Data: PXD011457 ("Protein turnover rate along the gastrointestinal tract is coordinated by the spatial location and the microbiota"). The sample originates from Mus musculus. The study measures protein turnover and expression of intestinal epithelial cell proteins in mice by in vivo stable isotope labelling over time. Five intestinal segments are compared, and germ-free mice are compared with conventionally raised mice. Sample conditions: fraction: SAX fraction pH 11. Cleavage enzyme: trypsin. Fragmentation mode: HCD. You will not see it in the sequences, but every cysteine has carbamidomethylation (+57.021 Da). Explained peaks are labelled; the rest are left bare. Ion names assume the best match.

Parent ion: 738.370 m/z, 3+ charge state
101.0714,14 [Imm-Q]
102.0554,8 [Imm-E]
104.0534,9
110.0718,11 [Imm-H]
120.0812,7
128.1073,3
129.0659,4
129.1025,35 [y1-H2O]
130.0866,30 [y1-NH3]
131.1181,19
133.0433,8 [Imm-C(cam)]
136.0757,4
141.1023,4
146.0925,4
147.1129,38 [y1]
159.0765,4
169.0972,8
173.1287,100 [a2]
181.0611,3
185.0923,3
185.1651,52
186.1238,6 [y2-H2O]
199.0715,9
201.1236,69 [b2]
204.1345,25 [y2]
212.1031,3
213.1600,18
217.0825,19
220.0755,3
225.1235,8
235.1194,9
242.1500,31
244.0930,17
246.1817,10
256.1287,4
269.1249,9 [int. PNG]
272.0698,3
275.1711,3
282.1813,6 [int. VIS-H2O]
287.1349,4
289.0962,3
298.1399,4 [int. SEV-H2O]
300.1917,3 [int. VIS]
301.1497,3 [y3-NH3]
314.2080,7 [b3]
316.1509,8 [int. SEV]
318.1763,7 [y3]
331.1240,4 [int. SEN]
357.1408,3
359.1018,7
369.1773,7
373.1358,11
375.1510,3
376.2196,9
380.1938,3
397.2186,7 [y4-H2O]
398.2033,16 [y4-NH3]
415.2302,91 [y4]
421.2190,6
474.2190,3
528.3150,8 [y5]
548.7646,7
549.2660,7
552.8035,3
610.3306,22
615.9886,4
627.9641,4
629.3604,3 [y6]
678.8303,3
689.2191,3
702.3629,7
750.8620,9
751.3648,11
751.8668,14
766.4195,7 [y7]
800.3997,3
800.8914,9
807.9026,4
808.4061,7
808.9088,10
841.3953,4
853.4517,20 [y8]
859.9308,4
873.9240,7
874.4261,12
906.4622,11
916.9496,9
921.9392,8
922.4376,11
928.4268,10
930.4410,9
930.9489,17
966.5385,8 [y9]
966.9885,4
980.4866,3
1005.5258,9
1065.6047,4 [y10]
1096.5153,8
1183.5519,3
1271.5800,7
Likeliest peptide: SILQCSENSEVISHTIPNGK (almost certain, 99%)
Monoisotopic mass: 2212.0794 Da | Backbone bonds with an ion: 12 of 19 | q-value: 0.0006 | Protein match: Sodium/myo-inositol cotransporter (Slc5a3, Q9JKZ2) | Residues: 571-590 | Organism: Mus musculus | Measured neutral mass: 2212.088 Da